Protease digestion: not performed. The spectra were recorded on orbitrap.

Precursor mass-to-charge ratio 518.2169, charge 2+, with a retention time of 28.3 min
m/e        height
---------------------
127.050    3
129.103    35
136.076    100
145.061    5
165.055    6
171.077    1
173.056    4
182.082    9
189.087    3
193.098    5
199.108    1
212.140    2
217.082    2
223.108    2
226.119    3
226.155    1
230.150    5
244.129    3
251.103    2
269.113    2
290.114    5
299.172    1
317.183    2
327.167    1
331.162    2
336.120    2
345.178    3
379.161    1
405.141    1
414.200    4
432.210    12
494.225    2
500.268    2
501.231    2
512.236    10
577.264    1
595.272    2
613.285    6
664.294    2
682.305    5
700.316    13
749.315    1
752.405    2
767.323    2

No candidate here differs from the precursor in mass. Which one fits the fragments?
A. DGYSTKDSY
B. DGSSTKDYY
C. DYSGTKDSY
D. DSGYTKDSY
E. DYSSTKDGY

A, sequence DGYSTKDSY.

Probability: 0.99
Explained peaks: 136.076 imm. Y | 700.316 y6 | 432.210 internal-STKD | 512.236 y4 | 182.082 y1 | 613.285 y5 | 145.061 a2 | 230.150 internal-TK | 682.305 y6-H2O | 173.056 b2 | 345.178 internal-TKD | 244.129 internal-KD | 189.087 internal-ST | 331.162 internal-KDS | 595.272 y5-H2O | 251.103 y2-H2O | 494.225 y4-H2O | 212.140 internal-TK-H2O | 767.323 b7 | 317.183 internal-STK | 269.113 y2 | 336.120 b3 | 299.172 internal-STK-H2O | 171.077 internal-ST-H2O | 327.167 internal-TKD-H2O | 749.315 b7-H2O | 405.141 b4-H2O